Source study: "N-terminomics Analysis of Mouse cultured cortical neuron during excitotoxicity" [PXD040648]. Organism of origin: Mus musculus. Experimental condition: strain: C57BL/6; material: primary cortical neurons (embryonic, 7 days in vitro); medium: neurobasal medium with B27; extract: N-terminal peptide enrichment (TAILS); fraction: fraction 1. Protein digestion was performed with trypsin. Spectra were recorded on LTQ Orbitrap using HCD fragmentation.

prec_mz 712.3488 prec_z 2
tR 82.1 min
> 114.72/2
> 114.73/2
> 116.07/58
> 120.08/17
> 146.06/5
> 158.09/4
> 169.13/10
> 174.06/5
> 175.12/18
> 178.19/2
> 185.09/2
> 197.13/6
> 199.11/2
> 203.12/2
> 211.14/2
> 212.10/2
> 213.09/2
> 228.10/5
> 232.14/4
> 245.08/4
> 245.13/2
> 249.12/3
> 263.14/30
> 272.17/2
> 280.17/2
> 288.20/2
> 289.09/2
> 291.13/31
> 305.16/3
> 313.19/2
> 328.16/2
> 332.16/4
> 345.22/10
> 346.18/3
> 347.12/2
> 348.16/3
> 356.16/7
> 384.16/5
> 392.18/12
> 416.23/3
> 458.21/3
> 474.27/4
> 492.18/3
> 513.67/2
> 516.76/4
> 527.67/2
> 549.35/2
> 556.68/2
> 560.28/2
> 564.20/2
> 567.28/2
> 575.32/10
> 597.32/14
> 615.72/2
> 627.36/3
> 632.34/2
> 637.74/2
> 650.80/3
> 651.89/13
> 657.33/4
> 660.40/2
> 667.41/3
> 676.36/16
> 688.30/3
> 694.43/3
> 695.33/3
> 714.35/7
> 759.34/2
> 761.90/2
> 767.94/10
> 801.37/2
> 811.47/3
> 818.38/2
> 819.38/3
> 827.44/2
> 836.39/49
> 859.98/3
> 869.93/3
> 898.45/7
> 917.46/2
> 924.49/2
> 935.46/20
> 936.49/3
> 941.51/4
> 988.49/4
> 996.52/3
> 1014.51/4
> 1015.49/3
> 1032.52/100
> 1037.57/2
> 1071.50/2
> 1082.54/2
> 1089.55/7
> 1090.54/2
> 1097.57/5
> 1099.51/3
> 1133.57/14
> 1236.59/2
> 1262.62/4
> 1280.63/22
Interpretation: [+28.0313]-DFTPVC[+57.0215]TTELGR - probable
Molecular formula: C61H98N16O21S; Theoretical neutral mass: 1422.6813 Da; Mass error: +1.2 ppm; Intensity explained: 67%; Cleavages seen: 11 of 11; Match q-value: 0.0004; Order not fixed by the main ion series: none
Marked peaks: a1 116.07, immonium F 120.08, y1-NH3 158.09, int PV-CO 169.13, y1 175.12, int PV 197.13, int TP 199.11, y2 232.14, int FT 249.12, a2 263.14, b2 291.13, int FTP-H2O 328.16, y3 345.22, int FTP 346.18, b3 392.18, int TPVC[+57.0215] 458.21, y4 474.27, int C[+57.0215]TTE 492.18, y9²⁺ 516.76, y10²⁺ 567.28, y5 575.32, y6 676.36, int PVC[+57.0215]TTE 688.30, y7-H2O 818.38, y7 836.39, y8 935.46, y9-H2O 1014.51, y9-NH3 1015.49, y9 1032.52, y10 1133.57, y11-H2O 1262.62, y11 1280.63